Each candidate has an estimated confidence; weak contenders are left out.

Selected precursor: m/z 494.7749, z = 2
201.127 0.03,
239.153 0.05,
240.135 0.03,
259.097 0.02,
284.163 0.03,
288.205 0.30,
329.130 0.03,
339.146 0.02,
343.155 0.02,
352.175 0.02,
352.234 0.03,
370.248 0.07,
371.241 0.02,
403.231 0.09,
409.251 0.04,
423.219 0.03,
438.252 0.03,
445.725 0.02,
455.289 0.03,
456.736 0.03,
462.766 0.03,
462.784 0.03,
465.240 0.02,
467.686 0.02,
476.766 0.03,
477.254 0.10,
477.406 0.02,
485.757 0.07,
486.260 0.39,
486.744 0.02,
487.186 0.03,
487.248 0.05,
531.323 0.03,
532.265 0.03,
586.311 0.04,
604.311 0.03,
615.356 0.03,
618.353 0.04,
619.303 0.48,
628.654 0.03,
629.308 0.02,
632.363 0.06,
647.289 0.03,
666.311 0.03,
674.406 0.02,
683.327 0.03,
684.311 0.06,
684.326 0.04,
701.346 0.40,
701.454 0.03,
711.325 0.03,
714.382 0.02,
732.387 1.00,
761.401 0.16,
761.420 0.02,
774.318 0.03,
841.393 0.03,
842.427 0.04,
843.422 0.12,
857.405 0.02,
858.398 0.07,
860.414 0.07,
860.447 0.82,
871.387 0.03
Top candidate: KQISEDLR
Confidence: 99%
Runners-up: nothing close
Modified residues: none
Molecular formula: C41H73N13O15
Calculated mass: 987.5349 Da
Precursor mass error: +0.3 ppm
Matched intensity: 70%
Bonds covered: 6 of 7
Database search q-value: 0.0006
Measured neutral mass: 987.535 Da
Order not fixed by the main ion series: L7-R8
Interpreted peaks:
- 239.153: b2-H2O
- 240.135: b2-NH3
- 288.205: y2
- 352.234: b3-H2O
- 370.248: b3
- 403.231: y3
- 486.260: parent-NH3++
- 532.265: y4
- 586.311: b5
- 619.303: y5
- 683.327: b6-H2O
- 684.326: b6-NH3
- 701.346: b6
- 714.382: y6-H2O
- 732.387: y6
- 842.427: y7-H2O
- 843.422: y7-NH3
- 860.447: y7

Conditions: Sample source (organism): Bos taurus. Enzyme used for proteolysis: trypsin. Analysis was carried out on timsTOF Pro.